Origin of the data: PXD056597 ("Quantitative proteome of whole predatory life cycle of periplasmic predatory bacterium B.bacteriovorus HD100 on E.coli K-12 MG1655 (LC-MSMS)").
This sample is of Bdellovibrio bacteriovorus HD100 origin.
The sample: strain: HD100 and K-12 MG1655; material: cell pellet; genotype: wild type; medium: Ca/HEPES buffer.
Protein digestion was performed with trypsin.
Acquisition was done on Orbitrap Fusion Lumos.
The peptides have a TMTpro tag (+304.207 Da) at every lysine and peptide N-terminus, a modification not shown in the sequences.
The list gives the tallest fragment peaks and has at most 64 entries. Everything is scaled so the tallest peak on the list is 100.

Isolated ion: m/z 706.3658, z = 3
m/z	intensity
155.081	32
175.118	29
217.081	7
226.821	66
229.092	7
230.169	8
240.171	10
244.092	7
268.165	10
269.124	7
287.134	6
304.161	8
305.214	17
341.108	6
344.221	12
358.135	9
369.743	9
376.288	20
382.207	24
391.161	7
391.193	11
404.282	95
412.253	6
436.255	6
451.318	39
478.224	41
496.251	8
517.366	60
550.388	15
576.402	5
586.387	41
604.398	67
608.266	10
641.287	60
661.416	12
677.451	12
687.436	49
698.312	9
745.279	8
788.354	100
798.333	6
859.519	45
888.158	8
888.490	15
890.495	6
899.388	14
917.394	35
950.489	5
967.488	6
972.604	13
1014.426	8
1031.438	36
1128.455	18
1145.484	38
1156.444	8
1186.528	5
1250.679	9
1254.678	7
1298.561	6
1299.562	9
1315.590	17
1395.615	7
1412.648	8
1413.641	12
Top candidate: VISTPGLNNEFYSSER
How sure: 99%
Modifications: only the fixed ones; Formula: C87[13C]7H146N22[15N]2O31; Calculated mass: 2116.0761 Da; Error: -0.3 ppm; Explained intensity: 76%; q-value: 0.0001; Neutral mass: 2116.076 Da
Ions assigned: 175.118: y1 | 304.161: y2 | 391.193: y3 | 478.224: y4 | 641.287: y5 | 788.354: y6 | 917.394: y7 | 1031.438: y8 | 1145.484: y9 | 1315.590: y11 | 1412.648: y12 | 404.282: b1 | 517.366: b2 | 604.398: b3 | 859.519: b6 | 972.604: b7 | 287.134: y2-NH3 | 899.388: y7-H2O | 1128.455: y9-NH3 | 1298.561: y11-NH3 | 1395.615: y12-NH3 | 698.312: y12-NH3²⁺ | 586.387: b3-H2O | 687.436: b4-H2O | 376.288: a1 | 576.402: a3 | 155.081: PG internal | 217.081: SE internal | 229.092: NN internal | 244.092: NE internal | 268.165: PGL internal | 358.135: NNE internal | 382.207: PGLN internal | 391.161: NEF internal | 496.251: PGLNN internal | 305.214: cleaved tag | 1299.562: y11-NH3 iso1 | 1413.641: y12 iso1